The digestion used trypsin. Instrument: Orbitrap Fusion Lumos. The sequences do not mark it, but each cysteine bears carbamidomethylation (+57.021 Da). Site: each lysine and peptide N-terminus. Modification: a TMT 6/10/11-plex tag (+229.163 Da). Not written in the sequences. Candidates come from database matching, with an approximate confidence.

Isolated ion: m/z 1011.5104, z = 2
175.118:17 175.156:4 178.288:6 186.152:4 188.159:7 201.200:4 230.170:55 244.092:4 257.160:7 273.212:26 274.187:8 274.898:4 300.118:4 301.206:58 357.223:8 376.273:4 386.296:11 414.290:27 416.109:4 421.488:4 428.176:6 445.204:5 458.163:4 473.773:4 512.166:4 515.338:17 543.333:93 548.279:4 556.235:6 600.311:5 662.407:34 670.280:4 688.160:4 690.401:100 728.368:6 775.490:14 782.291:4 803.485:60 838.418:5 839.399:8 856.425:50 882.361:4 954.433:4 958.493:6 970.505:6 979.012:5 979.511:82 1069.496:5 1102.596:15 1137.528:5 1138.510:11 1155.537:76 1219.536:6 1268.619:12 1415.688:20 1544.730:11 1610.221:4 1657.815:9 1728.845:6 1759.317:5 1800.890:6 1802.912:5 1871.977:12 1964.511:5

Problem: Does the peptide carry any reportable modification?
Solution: Yes. On the peptide: oxidation on M13.

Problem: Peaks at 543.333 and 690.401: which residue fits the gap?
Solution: Peak-to-peak difference 147.068; matches phenylalanine (F), residue mass 147.068.

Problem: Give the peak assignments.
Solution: 175.118 -> y1+ | 230.170 -> whole tag | 244.092 -> int DQ | 257.160 -> y2-NH3+ | 273.212 -> a1+ | 274.187 -> y2+ | 300.118 -> int PSD | 301.206 -> b1+ | 357.223 -> y3-CH4SO+ | 386.296 -> a2+ | 414.290 -> b2+ | 428.176 -> int PSDQ | 515.338 -> a3+ | 543.333 -> b3+ | 556.235 -> int PSDQQ | 600.311 -> y5-CH4SO+ | 662.407 -> a4+ | 670.280 -> int PSDQQN | 690.401 -> b4+ | 728.368 -> y6-CH4SO+ | 775.490 -> a5+ | 803.485 -> b5+ | 856.425 -> y7-CH4SO+ | 979.511 -> p-CH4SO++ | 1102.596 -> b8+ | 1155.537 -> y10-CH4SO+ | 1219.536 -> y10+ | 1268.619 -> y11-CH4SO+ | 1415.688 -> y12-CH4SO+ | 1544.730 -> y13-CH4SO+ | 1657.815 -> y14-CH4SO+

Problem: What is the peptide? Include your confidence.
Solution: ALEFIPSDQQNEM[Oxidation]VR
Est. probability: 99%

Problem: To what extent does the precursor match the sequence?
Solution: m/z calculated: 1011.5118. Resulting error: -1.4 ppm.